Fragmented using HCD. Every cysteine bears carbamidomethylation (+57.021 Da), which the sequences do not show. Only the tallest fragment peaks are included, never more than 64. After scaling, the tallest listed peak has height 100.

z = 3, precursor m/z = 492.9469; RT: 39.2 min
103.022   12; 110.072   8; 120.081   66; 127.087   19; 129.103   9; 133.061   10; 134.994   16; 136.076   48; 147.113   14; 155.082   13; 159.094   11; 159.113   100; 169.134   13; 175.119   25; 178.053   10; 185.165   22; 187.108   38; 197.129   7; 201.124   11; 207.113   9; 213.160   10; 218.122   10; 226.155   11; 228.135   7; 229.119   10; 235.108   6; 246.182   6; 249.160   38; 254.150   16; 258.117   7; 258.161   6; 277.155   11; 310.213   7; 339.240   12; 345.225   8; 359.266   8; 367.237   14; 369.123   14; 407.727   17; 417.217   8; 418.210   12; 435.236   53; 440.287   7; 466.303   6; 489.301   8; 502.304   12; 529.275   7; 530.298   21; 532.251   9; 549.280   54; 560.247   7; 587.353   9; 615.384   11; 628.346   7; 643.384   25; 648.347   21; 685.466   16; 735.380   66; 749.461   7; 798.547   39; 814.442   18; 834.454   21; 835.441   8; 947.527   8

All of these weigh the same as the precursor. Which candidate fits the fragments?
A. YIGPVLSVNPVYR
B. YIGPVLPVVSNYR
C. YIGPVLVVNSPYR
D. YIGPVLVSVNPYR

D, i.e. YIGPVLVSVNPYR.

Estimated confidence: 0.99
Annotation: y1 +R (175.119); y3 +PY (435.236); y3²⁺ (218.122); y4 +N (549.280); y5 +V (648.347); y6 +S (735.380); y7 +V (834.454); y8 +L (947.527); b2 +YI (277.155); b5 +GPV (530.298); b6 +L (643.384); y3-NH3 (418.210); y4-NH3 (532.251); a2 (249.160); a5 (502.304); a6 (615.384); GPV internal (254.150); PVL internal (310.213); IGPV internal (367.237); Y immonium (136.076)